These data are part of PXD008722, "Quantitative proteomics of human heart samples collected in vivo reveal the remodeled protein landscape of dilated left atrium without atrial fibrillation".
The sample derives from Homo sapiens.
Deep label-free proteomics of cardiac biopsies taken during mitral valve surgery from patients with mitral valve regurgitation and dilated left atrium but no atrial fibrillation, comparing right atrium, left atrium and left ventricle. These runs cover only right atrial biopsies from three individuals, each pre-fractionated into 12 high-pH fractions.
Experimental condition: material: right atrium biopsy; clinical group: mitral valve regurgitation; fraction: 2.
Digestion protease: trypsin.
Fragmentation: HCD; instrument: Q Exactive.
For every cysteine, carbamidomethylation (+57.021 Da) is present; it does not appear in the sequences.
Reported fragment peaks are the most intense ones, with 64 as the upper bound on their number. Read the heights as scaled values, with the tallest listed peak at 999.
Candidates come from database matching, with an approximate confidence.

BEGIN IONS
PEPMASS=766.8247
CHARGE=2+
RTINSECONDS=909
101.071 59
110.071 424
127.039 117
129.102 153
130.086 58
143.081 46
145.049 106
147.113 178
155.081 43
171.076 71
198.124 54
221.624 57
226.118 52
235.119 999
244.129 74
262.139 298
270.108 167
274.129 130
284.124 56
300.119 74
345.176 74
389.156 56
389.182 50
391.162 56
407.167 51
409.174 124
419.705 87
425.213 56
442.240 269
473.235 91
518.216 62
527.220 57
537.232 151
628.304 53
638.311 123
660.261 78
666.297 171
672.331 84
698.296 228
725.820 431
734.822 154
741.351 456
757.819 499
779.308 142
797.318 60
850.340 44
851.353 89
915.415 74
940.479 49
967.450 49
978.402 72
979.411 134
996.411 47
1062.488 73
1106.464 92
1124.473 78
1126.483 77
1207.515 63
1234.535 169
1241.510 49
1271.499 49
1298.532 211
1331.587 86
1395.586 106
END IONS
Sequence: HPGDFGADAQGAM[Oxidation]N[Deamidated]K (prob. 0.99)
Mods: oxidation on M13 and deamidation on N14 | Calculated monoisotopic mass: 1531.6362 Da | Precursor mass error: -0.9 ppm | Matched intensity: 73% | Backbone bonds with an ion: 12 of 14 | Source protein: Myoglobin (MB, P02144) | Residues: 120-134 | Measured neutral mass: 1531.635 Da
Marked peaks: 235.119 [b2]; 757.819 [precursor-H2O^2+]; 110.071 [imm H]; 262.139 [y2]; 698.296 [y14^2+]; 1298.532 [y13]; 147.113 [y1]; 666.297 [y14-CH4SO^2+]; 1234.535 [y13-CH4SO]; 270.108 [internal-PGD]; 734.822 [precursor-CH4SO^2+]; 129.102 [y1-H2O]; 537.232 [y5]; 779.308 [b8-H2O]; 979.411 [y10]; 274.129 [b3-H2O]; 409.174 [y3]; 1395.586 [y14]; 1106.464 [b12-H2O]; 473.235 [y5-CH4SO]; 851.353 [y8]; 1331.587 [y14-CH4SO]; 672.331 [y7-CH4SO]; 1124.473 [b12]; 1126.483 [y11]; 244.129 [y2-H2O]; 915.415 [y10-CH4SO]; 345.176 [y3-CH4SO]; 1062.488 [y11-CH4SO]; 978.402 [b10-H2O]; 1207.515 [b13-CH4SO]; 518.216 [b11-H2O^2+]; 797.318 [b8]; 101.071 [imm Q]; 130.086 [y1-NH3]; 527.220 [b11^2+]; 389.156 [b4-H2O]; 391.162 [y3-H2O]; 407.167 [b4]; 1271.499 [b13]; 1241.510 [y12]; 996.411 [b10]; 850.340 [b9-H2O]; 155.081 [internal-PG]